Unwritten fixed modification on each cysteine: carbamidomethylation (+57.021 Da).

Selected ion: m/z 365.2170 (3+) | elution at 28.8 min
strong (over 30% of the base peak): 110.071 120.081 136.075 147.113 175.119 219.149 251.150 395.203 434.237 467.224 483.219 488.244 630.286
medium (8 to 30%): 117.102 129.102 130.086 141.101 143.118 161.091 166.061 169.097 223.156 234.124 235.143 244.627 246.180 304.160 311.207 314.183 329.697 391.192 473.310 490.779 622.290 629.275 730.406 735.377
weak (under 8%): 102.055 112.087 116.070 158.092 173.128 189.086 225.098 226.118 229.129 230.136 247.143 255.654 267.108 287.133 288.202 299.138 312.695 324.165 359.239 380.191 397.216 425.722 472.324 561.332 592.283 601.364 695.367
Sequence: ILHEQGGIVK
Estimated probability: 99%
PTMs: none
Molecular formula: C49H84N14O14
Explained intensity: 23%
Backbone bonds with an ion: 8 of 9
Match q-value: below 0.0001
Protein match: Glutamate dehydrogenase (AXG93_4080s1010, A0A176VW80)
Organism: Marchantia polymorpha
Explained peaks:
  147.113 y_1
  246.180 y_2
  473.310 y_5
  601.364 y_6
  730.406 y_7
  434.237 y_8²⁺
  490.779 y_9²⁺
  247.143 b_4²⁺
  735.377 b_7
  129.102 y_1-H2O
  130.086 y_1-NH3
  425.722 y_8-NH3²⁺
  102.055 Imm-E
  110.071 Imm-H

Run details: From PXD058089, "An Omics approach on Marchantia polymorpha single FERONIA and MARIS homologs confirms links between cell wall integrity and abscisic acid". Organism: Marchantia polymorpha. Sample details: run type: fraction series; material: thallus with rhizoids; pooled conditions: Tak-1, Tak-2, Mpfer-1, Mpmri-1; extract: strong cation exchange fractionation; fraction: SCX fraction 8. The proteins had been digested by trypsin. MS/MS on Q Exactive Plus, fragmentation by HCD.